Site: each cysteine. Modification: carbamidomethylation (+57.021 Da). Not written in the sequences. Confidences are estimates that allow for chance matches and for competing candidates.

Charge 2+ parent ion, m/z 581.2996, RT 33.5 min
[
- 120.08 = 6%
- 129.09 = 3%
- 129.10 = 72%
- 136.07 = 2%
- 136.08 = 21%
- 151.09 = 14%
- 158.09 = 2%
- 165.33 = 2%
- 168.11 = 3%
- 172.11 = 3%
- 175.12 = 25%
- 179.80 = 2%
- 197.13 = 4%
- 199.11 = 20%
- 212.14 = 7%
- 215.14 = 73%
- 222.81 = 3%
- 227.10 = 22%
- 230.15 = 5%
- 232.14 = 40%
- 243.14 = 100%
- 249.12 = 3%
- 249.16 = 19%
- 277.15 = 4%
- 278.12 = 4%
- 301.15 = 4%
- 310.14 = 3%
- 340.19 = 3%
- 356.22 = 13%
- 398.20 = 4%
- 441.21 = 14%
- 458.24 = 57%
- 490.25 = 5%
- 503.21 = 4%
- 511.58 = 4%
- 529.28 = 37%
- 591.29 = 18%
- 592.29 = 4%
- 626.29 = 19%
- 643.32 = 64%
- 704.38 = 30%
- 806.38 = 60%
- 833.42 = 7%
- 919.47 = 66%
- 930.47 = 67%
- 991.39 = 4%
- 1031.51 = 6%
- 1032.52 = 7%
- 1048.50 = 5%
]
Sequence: IELYNAPEGR
Posterior probability: 99%
PTMs: none | Elemental formula: C51H80N14O17 | Matched intensity: 69% | Backbone bonds with an ion: 8 of 9 | Residues the ladder does not order: P7-E8
Ion assignments:
[
- 120.08 = 6% ?
- 129.09 = 3% ?
- 129.10 = 72% ?
- 136.07 = 2% ?
- 136.08 = 21% immonium Y
- 151.09 = 14% ?
- 158.09 = 2% y1-NH3
- 165.33 = 2% ?
- 168.11 = 3% ?
- 172.11 = 3% ?
- 175.12 = 25% y1
- 179.80 = 2% ?
- 197.13 = 4% ?
- 199.11 = 20% internal PE-CO
- 212.14 = 7% ?
- 215.14 = 73% a2
- 222.81 = 3% ?
- 227.10 = 22% internal PE
- 230.15 = 5% ?
- 232.14 = 40% y2
- 243.14 = 100% b2
- 249.12 = 3% ?
- 249.16 = 19% internal LY-CO
- 277.15 = 4% internal LY
- 278.12 = 4% internal YN
- 301.15 = 4% ?
- 310.14 = 3% ?
- 340.19 = 3% ?
- 356.22 = 13% b3
- 398.20 = 4% ?
- 441.21 = 14% y4-NH3
- 458.24 = 57% y4
- 490.25 = 5% ?
- 503.21 = 4% ?
- 511.58 = 4% ?
- 529.28 = 37% y5
- 591.29 = 18% ?
- 592.29 = 4% ?
- 626.29 = 19% y6-NH3
- 643.32 = 64% y6
- 704.38 = 30% ?
- 806.38 = 60% y7
- 833.42 = 7% ?
- 919.47 = 66% y8
- 930.47 = 67% ?
- 991.39 = 4% ?
- 1031.51 = 6% ?
- 1032.52 = 7% ?
- 1048.50 = 5% y9
]

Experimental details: This sample is of Homo sapiens origin. How were the ions fragmented? By HCD.